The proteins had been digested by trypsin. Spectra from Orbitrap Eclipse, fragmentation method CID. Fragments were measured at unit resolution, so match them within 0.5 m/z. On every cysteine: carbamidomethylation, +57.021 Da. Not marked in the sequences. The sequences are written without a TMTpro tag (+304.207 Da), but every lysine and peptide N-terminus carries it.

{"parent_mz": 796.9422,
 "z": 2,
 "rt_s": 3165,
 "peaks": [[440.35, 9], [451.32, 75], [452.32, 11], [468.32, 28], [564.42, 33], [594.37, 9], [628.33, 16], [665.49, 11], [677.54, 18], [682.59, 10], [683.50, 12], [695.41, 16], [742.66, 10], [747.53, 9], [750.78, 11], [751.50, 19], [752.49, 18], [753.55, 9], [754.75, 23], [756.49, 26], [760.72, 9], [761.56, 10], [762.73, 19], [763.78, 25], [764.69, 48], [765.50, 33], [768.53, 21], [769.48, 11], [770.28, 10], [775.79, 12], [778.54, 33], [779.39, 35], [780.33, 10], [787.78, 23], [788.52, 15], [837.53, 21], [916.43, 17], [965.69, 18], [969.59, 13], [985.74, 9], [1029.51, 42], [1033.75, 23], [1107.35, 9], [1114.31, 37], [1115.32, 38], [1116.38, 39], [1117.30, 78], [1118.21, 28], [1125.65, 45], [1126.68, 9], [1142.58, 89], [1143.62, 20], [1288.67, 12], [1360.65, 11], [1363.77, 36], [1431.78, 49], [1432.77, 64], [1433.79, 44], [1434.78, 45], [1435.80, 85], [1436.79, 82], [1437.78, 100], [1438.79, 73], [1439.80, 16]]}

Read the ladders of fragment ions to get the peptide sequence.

The neutral mass of the precursor (m/z 796.9422, 2+) is 1591.870 Da.

y fragments, read from the C-terminus, starting with one water and one proton (19.018):
y1 451.32: +432.30 = K(+304.21)
y2 564.42: +113.10 = L/I
y3 677.54: +113.12 = L/I
y4 837.53: +159.99 = C(+57.02)
y5 965.69: +128.16 = Q
y6 1125.65: +159.96 = C(+57.02)
The gap from the last y ion to the whole peptide (MH+) is 467.23, which corresponds to Y with the terminal +304.21

In the b series, reading runs from the N-terminus and begins at a proton (1.007):
b1 468.32: +467.31 = Y with the terminal +304.21
b2 628.33: +160.01 = C(+57.02)
b3 756.49: +128.16 = Q
b4 916.43: +159.94 = C(+57.02)
b5 1029.51: +113.08 = L/I
b6 1142.58: +113.07 = L/I
MH+ minus water minus the last b ion: 432.29 = K(+304.21)

The matching sequence is YCQCLLK, which has a calculated mass of 1591.871 Da. Note that the steps do not separate L from I.

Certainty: 0.99
Fragment matches: 440.35 (a1), 451.32 (y1), 452.32 (y1 isotope), 468.32 (b1), 564.42 (y2), 628.33 (b2), 677.54 (y3), 756.49 (b3), 837.53 (y4), 916.43 (b4), 965.69 (y5), 1029.51 (b5), 1125.65 (y6), 1126.68 (y6 isotope), 1142.58 (b6), 1143.62 (b6 isotope)